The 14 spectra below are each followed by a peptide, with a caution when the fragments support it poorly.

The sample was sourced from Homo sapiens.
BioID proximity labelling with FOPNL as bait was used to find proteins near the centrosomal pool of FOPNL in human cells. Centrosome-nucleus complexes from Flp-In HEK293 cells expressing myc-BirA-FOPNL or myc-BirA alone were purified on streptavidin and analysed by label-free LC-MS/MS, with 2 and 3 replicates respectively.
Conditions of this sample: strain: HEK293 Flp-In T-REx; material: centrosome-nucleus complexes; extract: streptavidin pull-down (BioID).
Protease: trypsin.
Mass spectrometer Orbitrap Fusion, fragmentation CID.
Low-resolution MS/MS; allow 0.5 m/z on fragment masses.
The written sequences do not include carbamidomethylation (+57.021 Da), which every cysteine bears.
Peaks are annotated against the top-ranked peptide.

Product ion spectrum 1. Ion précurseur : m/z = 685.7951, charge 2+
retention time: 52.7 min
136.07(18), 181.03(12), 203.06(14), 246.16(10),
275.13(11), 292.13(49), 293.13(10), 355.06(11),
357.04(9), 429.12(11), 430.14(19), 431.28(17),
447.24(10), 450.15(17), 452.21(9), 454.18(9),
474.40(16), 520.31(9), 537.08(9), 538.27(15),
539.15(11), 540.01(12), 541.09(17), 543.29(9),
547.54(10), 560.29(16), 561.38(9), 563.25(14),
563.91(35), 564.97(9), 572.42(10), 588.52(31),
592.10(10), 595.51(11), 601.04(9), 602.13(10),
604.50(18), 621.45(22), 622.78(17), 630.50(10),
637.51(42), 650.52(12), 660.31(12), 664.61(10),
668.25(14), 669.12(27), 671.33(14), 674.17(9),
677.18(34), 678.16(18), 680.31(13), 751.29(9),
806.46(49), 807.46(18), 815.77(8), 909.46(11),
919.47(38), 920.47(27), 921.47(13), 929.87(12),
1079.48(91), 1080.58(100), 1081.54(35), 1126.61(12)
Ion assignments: 450.15 (y(3)); 563.25 (y(4)); 806.46 (y(6)); 919.47 (y(7)); 1079.48 (y(8)); 604.50 (y(9)^2); 292.13 (b(2)); 452.21 (b(3)); 660.31 (y(5)-17); 275.13 (b(2)-17); 807.46 (y(6) iso1); 920.47 (y(7) iso1)
Possible peptides:
* YQCLENLCDR (prob. 99%)
Theoretical neutral mass: 1369.5755 Da | Organism: Homo sapiens | Neutral mass: 1369.576 Da | Stretches of unproven order: E5-N6, C8-R10

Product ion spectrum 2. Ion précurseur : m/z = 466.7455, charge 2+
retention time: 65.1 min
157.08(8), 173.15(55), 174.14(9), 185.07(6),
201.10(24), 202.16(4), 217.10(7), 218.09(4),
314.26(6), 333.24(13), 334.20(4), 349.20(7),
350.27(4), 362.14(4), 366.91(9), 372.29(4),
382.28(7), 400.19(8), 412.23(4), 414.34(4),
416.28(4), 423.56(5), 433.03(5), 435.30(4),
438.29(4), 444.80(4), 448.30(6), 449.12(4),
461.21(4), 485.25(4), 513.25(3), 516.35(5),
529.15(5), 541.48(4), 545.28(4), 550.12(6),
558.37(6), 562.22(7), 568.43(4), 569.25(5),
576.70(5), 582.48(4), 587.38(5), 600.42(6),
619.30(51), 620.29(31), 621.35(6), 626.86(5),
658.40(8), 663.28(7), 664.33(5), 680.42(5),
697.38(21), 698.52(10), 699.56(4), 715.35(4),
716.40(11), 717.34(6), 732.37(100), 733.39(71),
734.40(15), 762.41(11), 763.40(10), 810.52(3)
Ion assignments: 333.24 (y(2)); 448.30 (y(3)); 562.22 (y(4)); 619.30 (y(5)); 732.37 (y(6)); 366.91 (y(6)^2); 201.10 (b(2)); 314.26 (b(3)); 485.25 (b(5)); 600.42 (b(6)); 545.28 (y(4)-17); 715.35 (y(6)-17); 173.15 (a(2))
Possible peptides:
* SLLGNDWK (prob. 99%)
Theoretical neutral mass: 931.4763 Da | Organism: Homo sapiens | Neutral mass: 931.476 Da | Stretches of unproven order: S1-L2, W7-K8

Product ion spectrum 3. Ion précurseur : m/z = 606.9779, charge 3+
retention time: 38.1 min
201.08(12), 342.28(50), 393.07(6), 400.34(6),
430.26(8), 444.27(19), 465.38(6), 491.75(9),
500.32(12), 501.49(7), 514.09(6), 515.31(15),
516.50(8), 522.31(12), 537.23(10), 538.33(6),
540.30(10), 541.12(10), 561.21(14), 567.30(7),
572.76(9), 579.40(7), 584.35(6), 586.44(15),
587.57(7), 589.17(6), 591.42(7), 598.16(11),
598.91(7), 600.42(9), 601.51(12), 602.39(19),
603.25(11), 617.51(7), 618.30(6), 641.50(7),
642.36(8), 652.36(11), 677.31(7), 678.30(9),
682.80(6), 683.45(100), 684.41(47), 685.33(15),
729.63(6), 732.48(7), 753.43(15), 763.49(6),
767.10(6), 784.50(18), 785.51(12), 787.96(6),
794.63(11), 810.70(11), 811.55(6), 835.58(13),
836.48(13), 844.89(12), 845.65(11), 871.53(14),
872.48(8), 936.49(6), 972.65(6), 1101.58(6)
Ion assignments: 444.27 (y(4)); 515.31 (y(5)); 586.44 (y(6)); 683.45 (y(7)); 342.28 (y(7)^2); 784.50 (y(8)); 871.53 (y(9)); 972.65 (y(10)); 201.08 (b(2)); 430.26 (b(5)); 602.39 (b(7)); 617.51 (b(14)^2); 584.35 (b(7)-18); 732.48 (a(9)); 587.57 (y(6) iso1); 684.41 (y(7) iso1); 872.48 (y(9) iso1)
Possible peptides:
* LSSAAATGTSTSTPAAPTAR (prob. 99%)
Theoretical neutral mass: 1817.9119 Da | Organism: Homo sapiens | Neutral mass: 1817.912 Da | Stretches of unproven order: L1-S2, S3-A5, A6-T7, G8-S10, P17-R20

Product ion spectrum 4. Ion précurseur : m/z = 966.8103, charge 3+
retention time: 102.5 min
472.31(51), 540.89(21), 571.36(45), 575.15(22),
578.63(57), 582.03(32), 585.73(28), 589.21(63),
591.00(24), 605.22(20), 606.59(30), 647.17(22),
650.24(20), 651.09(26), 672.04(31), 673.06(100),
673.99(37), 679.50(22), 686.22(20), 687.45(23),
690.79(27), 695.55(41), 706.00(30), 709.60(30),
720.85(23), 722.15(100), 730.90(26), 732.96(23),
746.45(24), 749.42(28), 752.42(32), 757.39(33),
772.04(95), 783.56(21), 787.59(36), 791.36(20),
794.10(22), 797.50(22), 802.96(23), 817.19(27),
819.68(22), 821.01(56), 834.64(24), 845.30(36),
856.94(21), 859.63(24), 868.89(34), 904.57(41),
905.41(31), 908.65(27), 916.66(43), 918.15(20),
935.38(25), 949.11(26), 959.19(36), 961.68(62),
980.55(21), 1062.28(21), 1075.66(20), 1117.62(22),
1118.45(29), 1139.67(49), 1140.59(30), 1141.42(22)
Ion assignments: nothing assigned
Possible peptides: unknown
Neutral mass: 2897.409 Da

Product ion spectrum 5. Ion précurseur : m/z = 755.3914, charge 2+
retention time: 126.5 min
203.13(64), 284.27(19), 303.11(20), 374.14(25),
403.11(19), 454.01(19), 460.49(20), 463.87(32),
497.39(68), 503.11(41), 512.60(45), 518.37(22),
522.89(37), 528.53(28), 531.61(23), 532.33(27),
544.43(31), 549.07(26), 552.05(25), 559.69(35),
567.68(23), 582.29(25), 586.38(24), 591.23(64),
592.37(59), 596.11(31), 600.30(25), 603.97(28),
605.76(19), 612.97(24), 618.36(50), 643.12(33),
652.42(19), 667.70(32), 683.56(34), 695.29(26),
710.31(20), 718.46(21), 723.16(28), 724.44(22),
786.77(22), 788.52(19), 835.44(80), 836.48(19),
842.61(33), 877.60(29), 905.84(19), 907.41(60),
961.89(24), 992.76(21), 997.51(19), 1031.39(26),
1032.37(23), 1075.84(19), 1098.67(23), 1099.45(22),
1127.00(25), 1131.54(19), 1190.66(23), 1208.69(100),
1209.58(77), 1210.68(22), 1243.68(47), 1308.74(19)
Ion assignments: 203.13 (y(2)); 284.27 (b(3)); 591.23 (b(5)); 835.44 (b(7)); 1208.69 (b(11)); 586.38 (y(6)-18); 1190.66 (b(11)-18); 836.48 (b(7) iso1); 1209.58 (b(11) iso1)
Possible peptides:
* LVAFCPFASSQVAL (prob. 70%)
Neutral mass: 1508.768 Da

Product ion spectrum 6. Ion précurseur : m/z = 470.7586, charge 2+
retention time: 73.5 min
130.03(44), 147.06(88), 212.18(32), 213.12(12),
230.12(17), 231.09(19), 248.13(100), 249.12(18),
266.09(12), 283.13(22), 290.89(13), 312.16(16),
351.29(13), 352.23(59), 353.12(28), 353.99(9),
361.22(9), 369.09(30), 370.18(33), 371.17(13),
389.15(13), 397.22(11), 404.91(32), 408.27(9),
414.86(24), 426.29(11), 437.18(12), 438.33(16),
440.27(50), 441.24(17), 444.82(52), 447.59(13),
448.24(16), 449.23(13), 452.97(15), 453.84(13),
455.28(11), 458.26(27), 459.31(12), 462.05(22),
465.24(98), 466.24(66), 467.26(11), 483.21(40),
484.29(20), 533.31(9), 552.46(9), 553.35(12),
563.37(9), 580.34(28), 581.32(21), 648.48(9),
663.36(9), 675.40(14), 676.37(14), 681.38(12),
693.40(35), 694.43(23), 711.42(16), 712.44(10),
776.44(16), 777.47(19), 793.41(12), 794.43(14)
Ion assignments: 147.06 (y(1)); 248.13 (y(2)); 361.22 (y(3)); 458.26 (y(4)); 212.18 (b(2)); 283.13 (b(3)); 370.18 (b(4)); 483.21 (b(5)); 580.34 (b(6)); 693.40 (b(7)); 794.43 (b(8)); 130.03 (y(1)-17); 230.12 (y(2)-18); 231.09 (y(2)-17); 553.35 (y(5)-18); 711.42 (y(7)-18); 266.09 (b(3)-17); 465.24 (b(5)-18); 675.40 (b(7)-18); 676.37 (b(7)-17); 776.44 (b(8)-18); 777.47 (b(8)-17); 462.05 (parent-18^2)
Possible peptides:
* NPASLPLTQ (prob. 99%)
Theoretical neutral mass: 939.5025 Da | Organism: Homo sapiens | Neutral mass: 939.503 Da | Stretches of unproven order: N1-P2

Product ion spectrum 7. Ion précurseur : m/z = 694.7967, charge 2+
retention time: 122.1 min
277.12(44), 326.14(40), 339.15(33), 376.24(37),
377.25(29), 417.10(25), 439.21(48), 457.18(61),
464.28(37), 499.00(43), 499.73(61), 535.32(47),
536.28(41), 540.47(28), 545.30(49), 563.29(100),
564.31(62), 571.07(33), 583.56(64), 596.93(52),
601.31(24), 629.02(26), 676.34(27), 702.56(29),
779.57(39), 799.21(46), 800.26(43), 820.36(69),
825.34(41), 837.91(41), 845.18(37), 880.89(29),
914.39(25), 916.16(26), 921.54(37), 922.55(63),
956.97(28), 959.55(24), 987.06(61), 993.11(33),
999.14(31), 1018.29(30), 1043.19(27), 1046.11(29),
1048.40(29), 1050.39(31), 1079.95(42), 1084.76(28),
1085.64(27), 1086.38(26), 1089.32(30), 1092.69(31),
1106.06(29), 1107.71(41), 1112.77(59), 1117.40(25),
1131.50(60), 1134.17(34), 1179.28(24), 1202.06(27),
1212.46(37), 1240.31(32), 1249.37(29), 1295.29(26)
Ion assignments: 339.15 (y(2)); 799.21 (y(6)); 914.39 (y(7)); 277.12 (b(2)); 376.24 (b(3)); 921.54 (b(8)); 1050.39 (b(9)); 457.18 (b(4)-18)
Possible peptides:
* IYVVDPFSECC (prob. 85%)
Theoretical neutral mass: 1387.5788 Da | Organism: Homo sapiens | Neutral mass: 1387.579 Da | Stretches of unproven order: I1-Y2, P6-S8

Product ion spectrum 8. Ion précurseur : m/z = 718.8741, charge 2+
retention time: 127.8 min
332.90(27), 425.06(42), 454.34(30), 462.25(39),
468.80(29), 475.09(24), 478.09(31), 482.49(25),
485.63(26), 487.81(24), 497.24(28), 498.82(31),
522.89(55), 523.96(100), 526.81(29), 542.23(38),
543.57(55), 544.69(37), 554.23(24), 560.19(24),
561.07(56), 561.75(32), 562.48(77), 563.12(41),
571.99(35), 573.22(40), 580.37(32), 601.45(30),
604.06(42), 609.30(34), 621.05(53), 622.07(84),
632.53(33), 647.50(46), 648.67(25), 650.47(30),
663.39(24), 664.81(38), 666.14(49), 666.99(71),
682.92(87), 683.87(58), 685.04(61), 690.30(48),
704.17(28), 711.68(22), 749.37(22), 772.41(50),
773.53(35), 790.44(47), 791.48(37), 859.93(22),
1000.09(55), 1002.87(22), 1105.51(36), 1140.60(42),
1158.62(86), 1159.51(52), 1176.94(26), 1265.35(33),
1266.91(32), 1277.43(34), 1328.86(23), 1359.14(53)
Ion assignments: 647.50 (y(6)); 462.25 (b(4)); 790.44 (b(7)); 1158.62 (b(11)); 648.67 (y(6) iso1); 1159.51 (b(11) iso1)
Possible peptides:
* QADFVQTPITGIF (prob. 40%)
Neutral mass: 1435.734 Da

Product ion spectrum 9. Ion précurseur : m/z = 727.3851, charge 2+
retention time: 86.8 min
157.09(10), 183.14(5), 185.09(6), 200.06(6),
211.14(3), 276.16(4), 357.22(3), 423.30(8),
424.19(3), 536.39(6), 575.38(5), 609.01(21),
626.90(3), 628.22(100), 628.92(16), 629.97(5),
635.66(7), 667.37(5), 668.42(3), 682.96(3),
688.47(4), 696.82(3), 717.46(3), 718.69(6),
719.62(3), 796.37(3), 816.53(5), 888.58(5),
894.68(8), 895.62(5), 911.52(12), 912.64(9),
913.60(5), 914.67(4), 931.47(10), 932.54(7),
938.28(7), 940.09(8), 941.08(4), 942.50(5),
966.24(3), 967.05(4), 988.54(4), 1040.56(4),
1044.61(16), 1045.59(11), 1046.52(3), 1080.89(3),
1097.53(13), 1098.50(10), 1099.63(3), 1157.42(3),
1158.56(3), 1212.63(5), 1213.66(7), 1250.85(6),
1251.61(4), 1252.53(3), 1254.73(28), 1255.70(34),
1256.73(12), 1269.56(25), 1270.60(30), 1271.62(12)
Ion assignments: 575.38 (y(5)); 688.47 (y(6)); 816.53 (y(7)); 931.47 (y(8)); 1044.61 (y(9)); 1254.73 (y(11)); 628.22 (y(11)^2); 200.06 (b(2)); 157.09 (y(1)-18); 357.22 (y(3)-18); 183.14 (b(2)-17); 1045.59 (y(9) iso1)
Possible peptides:
* AQPIIDQLAEEAR (prob. 99%)
Theoretical neutral mass: 1452.7573 Da | Organism: Homo sapiens | Neutral mass: 1452.756 Da | Stretches of unproven order: A1-Q2, P3-I4, A9-R13

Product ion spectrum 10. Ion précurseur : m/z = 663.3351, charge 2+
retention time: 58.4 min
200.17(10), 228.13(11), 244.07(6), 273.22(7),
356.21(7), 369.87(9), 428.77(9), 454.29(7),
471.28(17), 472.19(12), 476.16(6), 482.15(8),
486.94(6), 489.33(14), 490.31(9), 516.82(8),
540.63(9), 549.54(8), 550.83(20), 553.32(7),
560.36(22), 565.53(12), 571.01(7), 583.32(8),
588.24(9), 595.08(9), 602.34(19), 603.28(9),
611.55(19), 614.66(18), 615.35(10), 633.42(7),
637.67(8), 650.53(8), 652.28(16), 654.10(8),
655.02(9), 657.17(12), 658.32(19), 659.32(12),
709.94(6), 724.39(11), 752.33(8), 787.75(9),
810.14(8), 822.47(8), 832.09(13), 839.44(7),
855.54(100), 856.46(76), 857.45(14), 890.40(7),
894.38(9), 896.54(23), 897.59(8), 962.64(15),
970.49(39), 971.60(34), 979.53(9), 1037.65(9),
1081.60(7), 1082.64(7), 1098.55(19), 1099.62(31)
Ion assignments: 489.33 (y(4)); 602.34 (y(5)); 855.54 (y(8)); 970.49 (y(9)); 1098.55 (y(10)); 228.13 (b(2)); 356.21 (b(3)); 471.28 (b(4)); 724.39 (b(7)); 894.38 (b(9)); 1081.60 (y(10)-17); 454.29 (b(4)-17); 200.17 (a(2)); 603.28 (y(5) iso1)
Possible peptides:
* NLQDPGVLGCPR (prob. 99%)
Theoretical neutral mass: 1324.6558 Da | Organism: Homo sapiens | Neutral mass: 1324.656 Da | Stretches of unproven order: N1-L2, P5-V7, C10-R12

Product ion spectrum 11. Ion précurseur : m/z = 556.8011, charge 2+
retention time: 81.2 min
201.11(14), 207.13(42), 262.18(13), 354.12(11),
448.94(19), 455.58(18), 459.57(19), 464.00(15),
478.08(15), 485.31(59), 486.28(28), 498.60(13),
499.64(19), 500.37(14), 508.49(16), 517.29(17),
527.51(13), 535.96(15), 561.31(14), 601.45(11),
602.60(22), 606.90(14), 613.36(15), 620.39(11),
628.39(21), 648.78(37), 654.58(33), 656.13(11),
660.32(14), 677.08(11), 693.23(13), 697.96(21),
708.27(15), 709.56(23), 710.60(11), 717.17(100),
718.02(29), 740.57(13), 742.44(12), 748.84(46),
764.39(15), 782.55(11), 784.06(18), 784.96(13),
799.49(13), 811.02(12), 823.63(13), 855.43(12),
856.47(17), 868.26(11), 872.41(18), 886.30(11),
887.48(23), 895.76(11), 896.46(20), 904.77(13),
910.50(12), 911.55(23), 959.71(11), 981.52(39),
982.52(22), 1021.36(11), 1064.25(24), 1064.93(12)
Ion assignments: 485.31 (y(5)); 613.36 (y(6)); 742.44 (y(7)); 855.43 (y(8)); 201.11 (b(2)); 500.37 (b(5)); 628.39 (b(6)); 910.50 (b(9)); 981.52 (b(10)); 982.52 (b(10) iso1)
Possible peptides:
* LSGLEQPQGAL (prob. 90%)
Theoretical neutral mass: 1111.5873 Da | Organism: Homo sapiens | Neutral mass: 1111.588 Da | Stretches of unproven order: L1-S2, P7-G9

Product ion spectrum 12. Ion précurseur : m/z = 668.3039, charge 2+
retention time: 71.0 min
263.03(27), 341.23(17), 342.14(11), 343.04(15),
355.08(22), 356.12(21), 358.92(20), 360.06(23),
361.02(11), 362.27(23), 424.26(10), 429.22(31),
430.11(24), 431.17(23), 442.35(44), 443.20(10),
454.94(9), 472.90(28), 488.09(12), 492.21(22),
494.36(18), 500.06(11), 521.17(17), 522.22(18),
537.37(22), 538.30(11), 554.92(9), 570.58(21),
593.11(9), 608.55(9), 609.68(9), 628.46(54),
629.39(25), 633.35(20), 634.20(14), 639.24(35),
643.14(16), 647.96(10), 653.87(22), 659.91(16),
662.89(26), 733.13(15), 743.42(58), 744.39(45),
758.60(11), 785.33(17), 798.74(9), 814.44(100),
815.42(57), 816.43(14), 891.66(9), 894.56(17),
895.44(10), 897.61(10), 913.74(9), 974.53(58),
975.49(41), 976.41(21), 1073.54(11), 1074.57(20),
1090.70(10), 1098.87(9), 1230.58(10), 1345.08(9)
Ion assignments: 442.35 (y(4)); 628.46 (y(6)); 743.42 (y(7)); 814.44 (y(8)); 974.53 (y(9)); 1073.54 (y(10)); 537.37 (y(10)^2); 263.03 (b(2)); 362.27 (b(3)); 522.22 (b(4)); 424.26 (y(4)-18); 494.36 (a(4)); 443.20 (y(4) iso1); 629.39 (y(6) iso1); 815.42 (y(8) iso1); 975.49 (y(9) iso1)
Possible peptides:
* FDVCADGEPLGR (prob. 99%)
Theoretical neutral mass: 1334.5925 Da | Organism: Homo sapiens | Neutral mass: 1334.593 Da | Stretches of unproven order: F1-D2, G7-E8, P9-R12

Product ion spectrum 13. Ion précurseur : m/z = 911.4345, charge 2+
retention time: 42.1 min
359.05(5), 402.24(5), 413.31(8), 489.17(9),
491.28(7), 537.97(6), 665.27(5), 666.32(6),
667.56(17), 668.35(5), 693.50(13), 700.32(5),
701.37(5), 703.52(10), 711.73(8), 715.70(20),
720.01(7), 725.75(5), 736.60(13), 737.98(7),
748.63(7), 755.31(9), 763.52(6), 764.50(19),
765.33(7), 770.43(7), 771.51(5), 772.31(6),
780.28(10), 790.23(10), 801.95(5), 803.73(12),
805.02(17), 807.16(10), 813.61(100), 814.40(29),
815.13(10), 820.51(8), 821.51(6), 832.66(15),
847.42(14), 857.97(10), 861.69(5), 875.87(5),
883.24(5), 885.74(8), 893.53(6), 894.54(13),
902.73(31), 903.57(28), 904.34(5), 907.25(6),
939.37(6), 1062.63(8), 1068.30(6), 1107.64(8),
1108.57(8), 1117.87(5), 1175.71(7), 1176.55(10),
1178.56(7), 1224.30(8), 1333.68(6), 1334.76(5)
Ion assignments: 413.31 (y(3)); 700.32 (y(6)); 847.42 (y(7)); 1062.63 (y(9)); 1175.71 (y(10)); 1333.68 (y(12)); 667.56 (y(12)^2); 832.66 (y(15)^2); 489.17 (b(5)); 902.73 (parent-18^2); 1334.76 (y(12) iso1)
Possible peptides:
* SASQDGTLQSFSTVHEK (prob. 80%)
Neutral mass: 1820.854 Da

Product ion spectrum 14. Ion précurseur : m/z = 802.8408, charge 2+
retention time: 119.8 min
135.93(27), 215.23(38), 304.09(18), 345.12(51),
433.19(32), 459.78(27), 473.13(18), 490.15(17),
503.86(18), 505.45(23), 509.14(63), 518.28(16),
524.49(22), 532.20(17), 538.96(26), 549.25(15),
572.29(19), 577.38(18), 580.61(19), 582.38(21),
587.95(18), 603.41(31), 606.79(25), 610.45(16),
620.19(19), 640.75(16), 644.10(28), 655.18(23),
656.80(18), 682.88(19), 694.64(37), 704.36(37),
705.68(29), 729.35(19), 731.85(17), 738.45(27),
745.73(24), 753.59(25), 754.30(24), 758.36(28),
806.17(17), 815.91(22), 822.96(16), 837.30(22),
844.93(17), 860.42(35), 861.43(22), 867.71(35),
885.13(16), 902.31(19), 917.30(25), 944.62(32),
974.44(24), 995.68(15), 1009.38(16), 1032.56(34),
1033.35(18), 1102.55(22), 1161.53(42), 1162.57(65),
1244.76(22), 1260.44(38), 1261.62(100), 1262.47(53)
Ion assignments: 345.12 (y(2)); 729.35 (b(6)); 860.42 (b(7)); 917.30 (b(8)); 1032.56 (b(9)); 1161.53 (b(10)); 1260.44 (b(11)); 135.93 (imm(Y)); 861.43 (b(7) iso1)
Possible peptides:
* CPFVPQMGDEVYY (prob. 50%)
Neutral mass: 1603.667 Da